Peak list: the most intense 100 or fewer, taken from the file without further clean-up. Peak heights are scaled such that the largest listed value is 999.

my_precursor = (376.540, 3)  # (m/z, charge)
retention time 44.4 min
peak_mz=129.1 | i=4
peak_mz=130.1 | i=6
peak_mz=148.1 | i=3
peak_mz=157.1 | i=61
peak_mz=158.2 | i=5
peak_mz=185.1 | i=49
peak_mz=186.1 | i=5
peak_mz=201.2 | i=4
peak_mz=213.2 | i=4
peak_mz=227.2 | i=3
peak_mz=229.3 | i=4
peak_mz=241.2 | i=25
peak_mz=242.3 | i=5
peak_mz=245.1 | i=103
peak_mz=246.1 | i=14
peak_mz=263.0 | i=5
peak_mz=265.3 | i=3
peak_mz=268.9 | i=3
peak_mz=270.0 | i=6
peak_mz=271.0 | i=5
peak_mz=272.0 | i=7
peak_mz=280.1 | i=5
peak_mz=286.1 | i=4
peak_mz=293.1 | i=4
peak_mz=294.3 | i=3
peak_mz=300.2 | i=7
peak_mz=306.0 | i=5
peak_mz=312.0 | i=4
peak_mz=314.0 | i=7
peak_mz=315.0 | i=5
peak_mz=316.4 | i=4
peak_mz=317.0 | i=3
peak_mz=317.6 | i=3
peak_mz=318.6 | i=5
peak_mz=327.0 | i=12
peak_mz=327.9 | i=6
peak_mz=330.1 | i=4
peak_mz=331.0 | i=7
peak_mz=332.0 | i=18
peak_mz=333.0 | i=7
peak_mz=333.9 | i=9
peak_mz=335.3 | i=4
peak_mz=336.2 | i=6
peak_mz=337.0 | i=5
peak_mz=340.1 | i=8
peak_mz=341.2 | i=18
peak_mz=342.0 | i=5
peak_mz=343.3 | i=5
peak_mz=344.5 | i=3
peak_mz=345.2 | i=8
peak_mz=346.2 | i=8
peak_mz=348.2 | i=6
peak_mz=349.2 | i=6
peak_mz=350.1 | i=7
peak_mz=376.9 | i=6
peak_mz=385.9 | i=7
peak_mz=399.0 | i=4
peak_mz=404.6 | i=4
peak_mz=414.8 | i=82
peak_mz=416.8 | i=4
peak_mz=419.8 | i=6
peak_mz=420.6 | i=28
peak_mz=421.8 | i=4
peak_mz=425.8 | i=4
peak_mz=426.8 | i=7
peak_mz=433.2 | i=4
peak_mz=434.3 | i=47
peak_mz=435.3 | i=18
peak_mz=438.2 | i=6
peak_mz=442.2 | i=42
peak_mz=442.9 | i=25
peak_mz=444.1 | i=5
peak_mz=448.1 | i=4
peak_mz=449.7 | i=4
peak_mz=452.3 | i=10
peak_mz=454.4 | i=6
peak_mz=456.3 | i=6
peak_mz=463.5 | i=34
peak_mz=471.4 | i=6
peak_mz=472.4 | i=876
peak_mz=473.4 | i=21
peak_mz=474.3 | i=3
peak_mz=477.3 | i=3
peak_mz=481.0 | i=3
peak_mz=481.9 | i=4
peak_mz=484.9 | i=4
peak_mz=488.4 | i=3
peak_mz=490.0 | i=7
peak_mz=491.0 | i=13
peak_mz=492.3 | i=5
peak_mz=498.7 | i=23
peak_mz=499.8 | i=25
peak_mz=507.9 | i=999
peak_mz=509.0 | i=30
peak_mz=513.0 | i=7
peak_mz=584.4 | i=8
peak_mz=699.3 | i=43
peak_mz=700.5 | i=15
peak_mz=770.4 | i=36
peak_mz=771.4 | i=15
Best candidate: LADLARKDPE, 99%
Modified residues: none | Molecular formula: C48H82N14O17 | Backbone bonds with an ion: 4 of 9 | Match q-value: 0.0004 | Protein's organism: Schizosaccharomyces pombe | Neutral mass: 1126.598 Da | Order not shown by the fragments: L4-D8, P9-E10
Ions assigned:
157.1	a2
185.1	b2
245.1	y2
414.8	y7++
442.2	b8++
472.4	y8++
507.9	y9++

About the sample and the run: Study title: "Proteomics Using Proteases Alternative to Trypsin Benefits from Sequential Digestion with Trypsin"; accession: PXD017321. Organism of origin: Schizosaccharomyces pombe OY26. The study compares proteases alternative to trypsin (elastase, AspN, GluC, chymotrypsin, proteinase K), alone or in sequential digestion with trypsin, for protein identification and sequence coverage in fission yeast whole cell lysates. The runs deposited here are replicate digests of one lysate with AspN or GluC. Sample details: strain: oy26; material: whole cell lysate; extract: in-gel digest with GluC. Digestion: Glu-C. Acquired on LTQ Orbitrap Elite with CID. Fragment tolerance: 0.5 m/z.